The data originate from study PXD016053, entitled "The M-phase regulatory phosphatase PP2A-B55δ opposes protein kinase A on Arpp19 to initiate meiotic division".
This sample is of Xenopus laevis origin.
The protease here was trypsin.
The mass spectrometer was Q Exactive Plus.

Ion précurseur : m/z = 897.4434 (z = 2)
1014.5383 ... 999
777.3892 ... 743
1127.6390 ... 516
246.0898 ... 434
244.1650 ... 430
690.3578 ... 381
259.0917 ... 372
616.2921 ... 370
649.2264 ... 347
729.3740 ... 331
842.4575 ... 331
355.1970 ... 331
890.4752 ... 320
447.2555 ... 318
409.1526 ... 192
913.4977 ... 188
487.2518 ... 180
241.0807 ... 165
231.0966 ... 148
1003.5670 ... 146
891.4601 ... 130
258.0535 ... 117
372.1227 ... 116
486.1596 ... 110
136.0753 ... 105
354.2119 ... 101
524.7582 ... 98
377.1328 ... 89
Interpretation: EEMNYITAIIEDQPK
Assignment confidence: 90%
Other candidates: n/a
Modifications: none | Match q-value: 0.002 | Neutral mass: 1792.872 Da | Order not fixed by the main ion series: M3-Y5, D12-Q13, P14-K15
Annotated peaks:
ion	m/z
y2	244.1650
y4	487.2518
y5	616.2921
y6	729.3740
y7	842.4575
y8	913.4977
y9	1014.5383
y10	1127.6390
b2	259.0917
y3-H2O	354.2119
y3-NH3	355.1970
b2-H2O	241.0807
b3-H2O	372.1227
b4-H2O	486.1596
b5-H2O	649.2264
a2	231.0966
internal MN	246.0898
internal MNY	409.1526
immonium Y	136.0753